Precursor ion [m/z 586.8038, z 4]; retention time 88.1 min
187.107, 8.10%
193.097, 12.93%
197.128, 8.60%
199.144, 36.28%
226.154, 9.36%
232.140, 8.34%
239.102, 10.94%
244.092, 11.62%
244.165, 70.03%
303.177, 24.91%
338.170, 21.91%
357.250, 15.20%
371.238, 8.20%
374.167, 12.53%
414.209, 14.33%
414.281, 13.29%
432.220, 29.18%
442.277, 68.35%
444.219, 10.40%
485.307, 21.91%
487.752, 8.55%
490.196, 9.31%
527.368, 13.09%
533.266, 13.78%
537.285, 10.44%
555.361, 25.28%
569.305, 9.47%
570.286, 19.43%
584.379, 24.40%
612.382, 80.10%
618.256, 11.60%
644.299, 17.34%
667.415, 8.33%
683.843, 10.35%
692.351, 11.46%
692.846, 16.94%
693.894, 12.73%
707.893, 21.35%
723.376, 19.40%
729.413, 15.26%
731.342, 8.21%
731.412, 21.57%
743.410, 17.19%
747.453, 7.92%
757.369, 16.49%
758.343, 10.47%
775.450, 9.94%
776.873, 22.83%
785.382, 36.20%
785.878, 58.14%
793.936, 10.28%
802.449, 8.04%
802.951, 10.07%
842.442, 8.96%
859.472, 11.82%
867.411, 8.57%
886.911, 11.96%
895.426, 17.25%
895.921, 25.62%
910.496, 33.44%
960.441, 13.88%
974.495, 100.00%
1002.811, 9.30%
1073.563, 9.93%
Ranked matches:
1. RLTAIGYGETRPVATNE(-h2o)TEAGR, 80%
2. RLTAIGYGETRPVATNET(-h2o)EAGR, 5%
3. something unlisted, 15%
Positional isomers that this scan does not fully resolve.
Protein's organism: Chlorobaculum tepidum
Fragment assignments for the first candidate:
| m/z | ion |
|---|---|
| 232.140 | y2 |
| 303.177 | y3 |
| 371.238 | b3 |
| 414.209 | y4-H2O |
| 414.281 | a4 |
| 432.220 | y4 |
| 442.277 | b4 |
| 444.219 | int GETR |
| 527.368 | a5 |
| 533.266 | y5 |
| 555.361 | b5 |
| 612.382 | b6 |
| 644.299 | y6 |
| 683.843 | y13-NH3++ |
| 692.351 | y13++ |
| 707.893 | b13++ |
| 743.410 | b14++ |
| 747.453 | a7 |
| 758.343 | y7 |
| 775.450 | b7 |
| 776.873 | y15-NH3++ |
| 785.382 | y15++ |
| 785.878 | y15++ iso1 |
| 793.936 | b15++ |
| 842.442 | b16-NH3++ |
| 886.911 | y17-NH3++ |
| 895.426 | y17++ |
| 895.921 | y17++ iso1 |

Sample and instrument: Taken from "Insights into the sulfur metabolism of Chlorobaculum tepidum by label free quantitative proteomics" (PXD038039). organism=Chlorobaculum tepidum TLS. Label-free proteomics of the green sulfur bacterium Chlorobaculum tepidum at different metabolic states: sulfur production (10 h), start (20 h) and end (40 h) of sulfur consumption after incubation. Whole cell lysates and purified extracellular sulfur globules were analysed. Sample details: material: whole cell lysate; time: 40 hours post incubation. enzyme=trypsin. The fragments were produced by HCD.